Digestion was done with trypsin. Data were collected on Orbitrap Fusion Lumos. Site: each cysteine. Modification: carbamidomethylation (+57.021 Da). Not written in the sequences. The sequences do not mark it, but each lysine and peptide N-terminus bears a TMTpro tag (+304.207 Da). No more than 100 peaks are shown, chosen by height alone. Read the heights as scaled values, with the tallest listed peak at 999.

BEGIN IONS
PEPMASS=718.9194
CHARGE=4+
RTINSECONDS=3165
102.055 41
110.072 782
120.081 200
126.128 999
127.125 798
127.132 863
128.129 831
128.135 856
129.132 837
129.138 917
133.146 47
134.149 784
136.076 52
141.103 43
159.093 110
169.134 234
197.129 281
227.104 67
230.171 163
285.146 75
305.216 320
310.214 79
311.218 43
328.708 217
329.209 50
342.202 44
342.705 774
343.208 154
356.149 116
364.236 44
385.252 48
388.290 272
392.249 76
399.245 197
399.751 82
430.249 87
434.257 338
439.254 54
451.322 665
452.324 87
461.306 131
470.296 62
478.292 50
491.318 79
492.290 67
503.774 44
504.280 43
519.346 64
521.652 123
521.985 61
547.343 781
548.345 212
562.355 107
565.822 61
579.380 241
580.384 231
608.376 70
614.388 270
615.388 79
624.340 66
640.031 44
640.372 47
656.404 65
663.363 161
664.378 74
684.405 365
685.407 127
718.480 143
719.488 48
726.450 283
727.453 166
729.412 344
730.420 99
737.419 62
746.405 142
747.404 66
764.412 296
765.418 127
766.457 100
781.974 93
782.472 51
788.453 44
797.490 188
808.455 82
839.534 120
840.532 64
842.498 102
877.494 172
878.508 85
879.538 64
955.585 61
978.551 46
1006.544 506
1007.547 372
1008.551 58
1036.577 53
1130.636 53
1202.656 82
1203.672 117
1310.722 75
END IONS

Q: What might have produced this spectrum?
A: {"EIHLWFKPEELIDYK": "99%"}

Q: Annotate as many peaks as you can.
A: imm. E (102.055) | imm. H (110.072) | imm. F (120.081) | reporter (126.128) | reporter (127.125) | reporter (127.132) | reporter (128.129) | reporter (128.135) | reporter (129.132) | reporter (129.138) | reporter (133.146) | reporter (134.149) | imm. Y (136.076) | imm. W (159.093) | PE internal (227.104) | intact tag (305.216) | LID internal (342.202) | b3^2 (342.705) | b3^2 13C (343.208) | PEE internal (356.149) | IHL internal (364.236) | b4^2 (399.245) | b4^2 13C (399.751) | b1 (434.257) | y1 (451.322) | y1 13C (452.324) | y5^2 (478.292) | b5^2 (492.290) | a2 (519.346) | b7^3 (521.652) | b7^3 13C (521.985) | b2 (547.343) | b2 13C (548.345) | b6^2 (565.822) | FK internal (580.384) | y2 (614.388) | y2 13C (615.388) | b10^3 (640.031) | a3 (656.404) | b3 (684.405) | b3 13C (685.407) | y3 (729.412) | y3 13C (730.420) | WFK internal (766.457) | b7^2 (781.974) | b7^2 13C (782.472) | KPEE internal (788.453) | b4 (797.490) | y4 (842.498) | y5 (955.585) | b6 (1130.636) | b14-18^2 (1202.656) | y8 (1310.722)

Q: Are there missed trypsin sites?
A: None.

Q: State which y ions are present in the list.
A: y1, y2, y3, y4, y5 and y8.

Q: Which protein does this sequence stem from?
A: Nucleoside diphosphate kinase B (Nme2, Q01768), residues 129 to 143 (other genes whose proteins hold it: 1).